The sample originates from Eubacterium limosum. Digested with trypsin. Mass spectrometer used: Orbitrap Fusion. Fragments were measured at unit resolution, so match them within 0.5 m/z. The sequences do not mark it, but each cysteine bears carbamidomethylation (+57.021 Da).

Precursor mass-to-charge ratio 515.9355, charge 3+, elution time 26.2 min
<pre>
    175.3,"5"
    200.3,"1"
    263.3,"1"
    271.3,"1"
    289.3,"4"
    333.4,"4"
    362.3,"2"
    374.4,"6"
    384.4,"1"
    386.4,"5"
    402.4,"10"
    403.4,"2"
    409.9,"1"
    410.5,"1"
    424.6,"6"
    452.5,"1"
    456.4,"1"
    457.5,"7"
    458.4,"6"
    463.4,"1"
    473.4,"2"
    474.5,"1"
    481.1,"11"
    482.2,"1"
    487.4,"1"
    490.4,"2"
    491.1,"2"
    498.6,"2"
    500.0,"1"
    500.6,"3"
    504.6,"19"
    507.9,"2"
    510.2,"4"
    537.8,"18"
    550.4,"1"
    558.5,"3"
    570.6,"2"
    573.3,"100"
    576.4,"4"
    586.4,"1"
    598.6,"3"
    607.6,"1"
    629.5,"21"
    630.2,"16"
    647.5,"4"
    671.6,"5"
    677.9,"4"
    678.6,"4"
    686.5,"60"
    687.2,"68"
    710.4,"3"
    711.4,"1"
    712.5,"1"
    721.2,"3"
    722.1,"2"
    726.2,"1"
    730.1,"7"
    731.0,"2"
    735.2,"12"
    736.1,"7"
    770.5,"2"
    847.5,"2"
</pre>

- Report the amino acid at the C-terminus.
  K = lysine.

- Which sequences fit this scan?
  SSNIALIHYVDGEK, probability 99%

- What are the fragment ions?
  333.4 is y3; 710.4 is y6; 424.6 is y7²⁺; 481.1 is y8²⁺; 537.8 is y9²⁺; 573.3 is y10²⁺; 629.5 is y11²⁺; 686.5 is y12²⁺; 730.1 is y13²⁺; 175.3 is b2; 289.3 is b3; 402.4 is b4; 473.4 is b5; 500.6 is b9²⁺; 510.2 is precursor-H2O³⁺; 403.4 is b4+i; 711.4 is y6+i